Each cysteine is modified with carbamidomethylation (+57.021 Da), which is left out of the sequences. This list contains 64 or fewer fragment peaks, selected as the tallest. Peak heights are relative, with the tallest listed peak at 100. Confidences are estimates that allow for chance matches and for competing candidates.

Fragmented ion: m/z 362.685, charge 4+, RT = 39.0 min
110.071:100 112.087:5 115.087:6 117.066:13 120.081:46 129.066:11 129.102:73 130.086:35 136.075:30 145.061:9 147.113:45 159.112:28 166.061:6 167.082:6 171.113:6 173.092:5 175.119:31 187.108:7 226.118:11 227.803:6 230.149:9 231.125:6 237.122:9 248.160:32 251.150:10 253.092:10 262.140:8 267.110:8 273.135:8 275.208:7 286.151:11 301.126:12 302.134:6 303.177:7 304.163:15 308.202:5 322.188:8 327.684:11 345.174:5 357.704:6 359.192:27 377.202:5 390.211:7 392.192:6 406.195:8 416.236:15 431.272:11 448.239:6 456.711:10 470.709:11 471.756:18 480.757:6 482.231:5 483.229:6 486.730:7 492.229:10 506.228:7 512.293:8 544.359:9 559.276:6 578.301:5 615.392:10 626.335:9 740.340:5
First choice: GSVSKHEFQAETK [confident, 99%]
PTMs: none
Calculated mass: 1446.7103 Da
Bond coverage: 5 of 12
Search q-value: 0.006
Source protein: Heat shock protein 75 kDa, mitochondrial (Trap1, Q9CQN1)
Protein positions: 85-97
Fragment assignments:
| m/z | ion |
|---|---|
| 110.071 | imm. H |
| 129.102 | y1-H2O |
| 120.081 | imm. F |
| 147.113 | y1 |
| 130.086 | y1-NH3 |
| 248.160 | y2 |
| 159.112 | int SV-CO |
| 359.192 | y3-H2O |
| 117.066 | a2 |
| 226.118 | b3-H2O |
| 492.229 | b9-NH3++ |
| 145.061 | b2 |
| 230.149 | y2-H2O |
| 267.110 | int HE |
| 187.108 | int SV |
| 302.134 | int AET |
| 448.239 | y4 |
| 578.301 | b6-H2O |
| 377.202 | y3 |
| 482.231 | int SKHE |

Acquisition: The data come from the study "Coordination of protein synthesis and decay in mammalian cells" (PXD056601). The sample originates from Mus musculus. Protease: trypsin. Fragmentation by HCD; spectra measured on Orbitrap Exploris 480.